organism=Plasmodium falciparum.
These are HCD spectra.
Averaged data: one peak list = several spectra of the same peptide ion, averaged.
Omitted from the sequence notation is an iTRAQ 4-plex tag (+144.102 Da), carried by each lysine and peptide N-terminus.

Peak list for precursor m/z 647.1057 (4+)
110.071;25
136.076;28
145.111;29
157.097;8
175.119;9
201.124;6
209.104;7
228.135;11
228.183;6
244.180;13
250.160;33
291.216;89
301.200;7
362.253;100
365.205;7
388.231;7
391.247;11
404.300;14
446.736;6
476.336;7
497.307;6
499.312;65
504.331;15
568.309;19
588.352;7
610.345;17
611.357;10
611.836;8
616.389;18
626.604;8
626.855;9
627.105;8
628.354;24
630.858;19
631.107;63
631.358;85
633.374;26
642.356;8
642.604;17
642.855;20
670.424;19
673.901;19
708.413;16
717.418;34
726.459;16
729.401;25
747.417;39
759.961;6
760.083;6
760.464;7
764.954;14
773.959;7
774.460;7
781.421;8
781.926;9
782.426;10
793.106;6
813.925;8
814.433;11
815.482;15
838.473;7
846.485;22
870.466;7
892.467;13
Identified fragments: 291.216 = y1, 362.253 = y2, 499.312 = y3, 250.160 = y3(2+), 628.354 = y4, 729.401 = y5, 365.205 = y5(2+), 892.467 = y6, 446.736 = y6(2+), 813.925 = y11(2+), 870.466 = y12(2+), 781.421 = y17(3+), 244.180 = b1, 391.247 = b2, 504.331 = b3, 633.374 = b4, 747.417 = b5, 846.485 = b6, 616.389 = b8(2+), 673.901 = b9(2+), 717.418 = b10(2+), 773.959 = b11(2+), 610.345 = y4-18, 781.926 = y11-64(2+), 708.413 = b10-18(2+), 764.954 = b11-18(2+), 838.473 = b12-18(2+), 476.336 = a3, 631.107 = precursor-64(4+), 642.604 = precursor-18(4+), 642.855 = precursor-17(4+), 201.124 = SI internal, 209.104 = HA internal, 388.231 = KD internal, 588.352 = IKDS internal, 110.071 = imm. H, 136.076 = imm. Y, 145.111 = cleaved tag, 611.357 = y4-18+i, 631.358 = precursor-64(4+)+i, 774.460 = b11(2+)+i, 782.426 = y11-64(2+)+i, 814.433 = y11(2+)+i
Candidate peptides:
  VFLENVIKDSIM(ox)YTEHAK: 0.99
Formula: C109[13C]9H189N26[15N]3O33S
Explained intensity: 82%
Bond coverage: 17 of 17